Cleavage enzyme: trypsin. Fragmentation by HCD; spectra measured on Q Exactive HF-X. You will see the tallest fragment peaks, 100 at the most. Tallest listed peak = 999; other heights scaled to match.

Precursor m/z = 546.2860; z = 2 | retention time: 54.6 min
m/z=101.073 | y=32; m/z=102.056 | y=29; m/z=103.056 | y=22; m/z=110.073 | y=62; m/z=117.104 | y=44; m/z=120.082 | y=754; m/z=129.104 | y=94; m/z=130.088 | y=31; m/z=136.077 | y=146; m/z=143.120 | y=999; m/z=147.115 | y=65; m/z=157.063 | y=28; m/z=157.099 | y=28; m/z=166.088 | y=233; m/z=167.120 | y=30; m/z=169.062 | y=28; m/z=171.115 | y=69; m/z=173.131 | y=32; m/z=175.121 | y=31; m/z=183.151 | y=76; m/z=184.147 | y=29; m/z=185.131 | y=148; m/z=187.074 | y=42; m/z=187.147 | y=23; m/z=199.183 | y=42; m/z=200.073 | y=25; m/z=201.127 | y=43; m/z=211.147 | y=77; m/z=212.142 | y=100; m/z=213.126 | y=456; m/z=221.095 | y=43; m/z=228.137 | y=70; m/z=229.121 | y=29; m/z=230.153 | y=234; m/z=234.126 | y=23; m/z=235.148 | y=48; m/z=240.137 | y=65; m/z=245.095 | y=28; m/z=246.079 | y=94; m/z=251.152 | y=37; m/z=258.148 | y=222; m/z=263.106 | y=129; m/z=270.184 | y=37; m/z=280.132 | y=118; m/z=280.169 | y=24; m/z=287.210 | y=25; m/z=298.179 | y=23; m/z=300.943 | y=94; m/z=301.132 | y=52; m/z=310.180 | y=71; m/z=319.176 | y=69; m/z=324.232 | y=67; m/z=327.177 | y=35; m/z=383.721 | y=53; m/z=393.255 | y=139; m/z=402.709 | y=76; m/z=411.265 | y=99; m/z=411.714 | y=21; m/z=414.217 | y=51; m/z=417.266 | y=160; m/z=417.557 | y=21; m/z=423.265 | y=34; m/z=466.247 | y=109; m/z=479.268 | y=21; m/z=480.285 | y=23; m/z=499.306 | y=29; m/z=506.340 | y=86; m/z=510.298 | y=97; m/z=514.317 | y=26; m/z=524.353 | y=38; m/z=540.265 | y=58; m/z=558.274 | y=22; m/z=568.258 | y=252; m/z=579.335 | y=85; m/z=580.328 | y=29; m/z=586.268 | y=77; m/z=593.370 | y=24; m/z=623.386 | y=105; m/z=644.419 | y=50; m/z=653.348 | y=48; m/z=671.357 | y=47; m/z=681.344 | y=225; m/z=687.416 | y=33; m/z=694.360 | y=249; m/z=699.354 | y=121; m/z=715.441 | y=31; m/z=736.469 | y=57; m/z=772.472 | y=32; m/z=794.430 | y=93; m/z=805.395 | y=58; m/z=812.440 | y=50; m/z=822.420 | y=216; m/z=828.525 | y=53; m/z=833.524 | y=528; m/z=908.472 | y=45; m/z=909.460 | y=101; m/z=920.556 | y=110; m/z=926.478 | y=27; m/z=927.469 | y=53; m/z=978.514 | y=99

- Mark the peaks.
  {"y1 +F": 166.088, "y2 +N": 280.132, "b2 +EG": 187.074, "b5 +VYH": 586.268, "b6 +I": 699.354, "b7 +I": 812.440, "b8 +N": 926.478, "y2-NH3": 263.106, "b2-H2O": 169.062, "b5-H2O": 568.258, "b6-H2O": 681.344, "b7-H2O": 794.430, "b8-H2O": 908.472, "b8-NH3": 909.460, "a1": 102.056, "a3": 258.148, "a5": 558.274, "a6": 671.357, "int YHI": 414.217, "immonium H": 110.073, "immonium F": 120.082, "immonium Y": 136.077}

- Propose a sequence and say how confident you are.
  EGVYHIINF, very high

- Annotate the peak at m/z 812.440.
  The ion b7 accounts for m/z 812.440: the first 7 residues (EGVYHII), charge 1+.